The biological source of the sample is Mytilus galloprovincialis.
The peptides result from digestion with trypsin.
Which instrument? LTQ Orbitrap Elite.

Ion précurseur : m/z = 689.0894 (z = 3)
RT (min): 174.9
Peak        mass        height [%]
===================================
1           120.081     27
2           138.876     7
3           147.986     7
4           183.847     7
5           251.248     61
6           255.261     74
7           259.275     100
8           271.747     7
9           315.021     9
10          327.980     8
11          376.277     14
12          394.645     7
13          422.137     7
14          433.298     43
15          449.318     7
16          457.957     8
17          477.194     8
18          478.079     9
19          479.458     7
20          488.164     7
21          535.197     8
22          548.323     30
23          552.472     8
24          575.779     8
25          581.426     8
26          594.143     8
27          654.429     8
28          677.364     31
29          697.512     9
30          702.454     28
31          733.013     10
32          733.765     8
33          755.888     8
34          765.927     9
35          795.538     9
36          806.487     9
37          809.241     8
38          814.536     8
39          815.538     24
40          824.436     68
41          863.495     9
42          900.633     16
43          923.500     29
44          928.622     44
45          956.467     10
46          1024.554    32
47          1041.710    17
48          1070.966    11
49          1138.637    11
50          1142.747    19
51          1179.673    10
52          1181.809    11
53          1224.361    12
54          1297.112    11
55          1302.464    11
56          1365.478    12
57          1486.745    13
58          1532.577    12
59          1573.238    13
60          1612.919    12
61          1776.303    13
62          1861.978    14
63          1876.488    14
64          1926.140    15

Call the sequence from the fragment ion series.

Precursor record: m/z 689.0894 | charge 3+ | neutral mass 2064.246 Da.

y ladder as read from the C-terminus, with water plus a proton (19.018) as the base:
y1 376.277: +357.259 = K(+229.16)
y2 433.298: +57.021 = G
y3 548.323: +115.025 = tentatively D
y4 677.364: +129.041 = E
y5 824.436: +147.072 = F
y6 923.500: +99.064 = V
y7 1024.554: +101.054 = T
Between the last y ion and the whole peptide (MH+): 1040.70 = a gap, left open

Reading from the N-terminal end, the b series starts at a proton (1.007):
b2 702.454: +701.447 = a gap consistent with D + K(+229.16), after taking off the terminal +229.16
b3 815.538: +113.084 = L/I
b4 928.622: +113.084 = L/I
b5 1041.710: +113.088 = L/I
b6 1142.747: +101.037 = T

Combined: [701.447 Da]LLLTVFE[115.025 Da]GK[+229.1629]. These steps give only the mass of each gap. L = Leu or Ile.

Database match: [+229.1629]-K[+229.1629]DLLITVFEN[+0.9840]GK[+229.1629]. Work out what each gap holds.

[+229.1629]-K[+229.1629]D accounts for the 701.447 gap (calc. 701.448).
N[+0.9840] accounts for the 115.025 gap (calc. 115.027).
The whole peptide comes to 2064.244 Da, against 2064.246 measured.

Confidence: 99%
Fragment ions: [(120.081, "Imm-F"), (376.277, "y1"), (433.298, "y2"), (548.323, "y3"), (677.364, "y4"), (702.454, "b2"), (815.538, "b3"), (824.436, "y5"), (900.633, "a4"), (923.500, "y6"), (928.622, "b4"), (1024.554, "y7"), (1041.710, "b5"), (1142.747, "b6")]